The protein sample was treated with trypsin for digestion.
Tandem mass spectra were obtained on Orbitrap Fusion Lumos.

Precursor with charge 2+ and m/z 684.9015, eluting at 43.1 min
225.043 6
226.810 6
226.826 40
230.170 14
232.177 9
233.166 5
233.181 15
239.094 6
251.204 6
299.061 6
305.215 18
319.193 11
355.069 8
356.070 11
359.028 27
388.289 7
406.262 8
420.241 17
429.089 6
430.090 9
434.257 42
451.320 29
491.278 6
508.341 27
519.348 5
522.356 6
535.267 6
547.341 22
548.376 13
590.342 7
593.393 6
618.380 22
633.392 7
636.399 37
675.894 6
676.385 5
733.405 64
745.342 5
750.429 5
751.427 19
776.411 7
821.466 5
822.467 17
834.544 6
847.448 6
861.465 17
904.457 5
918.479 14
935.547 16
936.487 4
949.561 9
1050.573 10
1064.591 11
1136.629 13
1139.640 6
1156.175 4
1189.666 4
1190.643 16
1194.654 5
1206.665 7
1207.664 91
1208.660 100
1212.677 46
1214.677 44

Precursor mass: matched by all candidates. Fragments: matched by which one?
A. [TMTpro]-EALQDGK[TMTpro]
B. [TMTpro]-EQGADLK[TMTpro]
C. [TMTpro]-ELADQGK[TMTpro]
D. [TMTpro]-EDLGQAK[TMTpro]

C, which is [TMTpro]-ELADQGK[TMTpro]. The number of matched b and y ions is 8 for A, 4 for B, 12 for C and 6 for D.

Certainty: 0.99
Explained peaks:
305.215 intact tag
406.262 a1
434.257 b1
451.320 y1
508.341 y2
519.348 a2
547.341 b2
618.380 b3
636.399 y3
675.894 precursor-H2O²⁺
676.385 precursor-NH3²⁺
733.405 b4
751.427 y4
822.467 y5
861.465 b5
918.479 b6
935.547 y6